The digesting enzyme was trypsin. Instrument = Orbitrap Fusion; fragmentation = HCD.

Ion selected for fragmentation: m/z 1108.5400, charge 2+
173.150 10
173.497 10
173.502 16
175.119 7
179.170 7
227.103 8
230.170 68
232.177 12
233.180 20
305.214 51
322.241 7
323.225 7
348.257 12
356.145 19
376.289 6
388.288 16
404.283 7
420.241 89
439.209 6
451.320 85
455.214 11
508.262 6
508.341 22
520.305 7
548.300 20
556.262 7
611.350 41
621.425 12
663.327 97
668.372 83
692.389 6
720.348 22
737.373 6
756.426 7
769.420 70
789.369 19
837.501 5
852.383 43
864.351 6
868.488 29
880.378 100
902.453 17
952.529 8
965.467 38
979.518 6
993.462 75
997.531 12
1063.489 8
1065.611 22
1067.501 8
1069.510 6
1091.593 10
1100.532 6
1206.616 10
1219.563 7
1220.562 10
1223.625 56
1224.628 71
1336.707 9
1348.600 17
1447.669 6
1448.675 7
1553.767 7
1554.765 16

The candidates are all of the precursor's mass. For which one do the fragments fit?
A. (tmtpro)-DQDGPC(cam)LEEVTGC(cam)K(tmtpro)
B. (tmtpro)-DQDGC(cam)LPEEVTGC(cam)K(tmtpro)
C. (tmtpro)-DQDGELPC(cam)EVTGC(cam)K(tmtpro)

Pick B, (tmtpro)-DQDGC(cam)LPEEVTGC(cam)K(tmtpro). The number of matched b and y ions is 14 for A, 18 for B and 14 for C.

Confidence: secure
Peaks accounted for:
227.103: internal-PE
305.214: whole tag
356.145: internal-PEE
420.241: b1
451.320: y1
455.214: internal-PEEV
520.305: a2
548.300: b2
556.262: internal-PEEVT
611.350: y2
663.327: b3
668.372: y3
720.348: b4
769.420: y4
852.383: a5
868.488: y5
880.378: b5
965.467: a6
979.518: y6-H2O
993.462: b6
997.531: y6
1219.563: b8
1220.562: b8 M+1
1223.625: y8
1224.628: y8 M+1
1336.707: y9
1348.600: b9
1447.669: b10
1448.675: b10 M+1
1553.767: y11